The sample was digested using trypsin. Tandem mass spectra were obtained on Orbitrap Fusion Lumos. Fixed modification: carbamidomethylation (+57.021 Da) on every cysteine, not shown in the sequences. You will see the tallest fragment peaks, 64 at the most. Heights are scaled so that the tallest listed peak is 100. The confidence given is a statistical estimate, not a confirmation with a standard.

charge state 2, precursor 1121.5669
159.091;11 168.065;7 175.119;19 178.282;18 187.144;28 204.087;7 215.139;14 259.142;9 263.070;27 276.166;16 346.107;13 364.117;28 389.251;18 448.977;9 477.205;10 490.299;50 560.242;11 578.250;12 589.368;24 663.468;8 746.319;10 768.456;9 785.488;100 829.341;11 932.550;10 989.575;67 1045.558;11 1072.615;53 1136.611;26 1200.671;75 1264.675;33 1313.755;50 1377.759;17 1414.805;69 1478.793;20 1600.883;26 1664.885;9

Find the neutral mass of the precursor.
Taking the proton mass 1.00728 off the m/z and then multiplying by 2 gives 2241.119 Da.

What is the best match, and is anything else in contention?
TIM[Oxidation]DTWTLQM[Oxidation]GFPVVTITR [99%]

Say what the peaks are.
W immonium (159.09); y1 (175.12); a2 (187.14); b2 (215.14); y2-NH3 (259.14); int M[Oxidation]D (263.07); y2 (276.17); int M[Oxidation]DT-H2O (346.11); int M[Oxidation]DT (364.12); y3 (389.25); b4 (477.21); y4 (490.30); b5-H2O (560.24); b5 (578.25); y5 (589.37); b6-H2O (746.32); y7-NH3 (768.46); y7 (785.49); y8 (932.55); y9 (989.58); y10-CH4SO (1072.62); y10 (1136.61); y11-CH4SO (1200.67); y11 (1264.68); y12-CH4SO (1313.76); y12 (1377.76); y13-CH4SO (1414.81); y13 (1478.79); y14-CH4SO (1600.88); y14 (1664.89)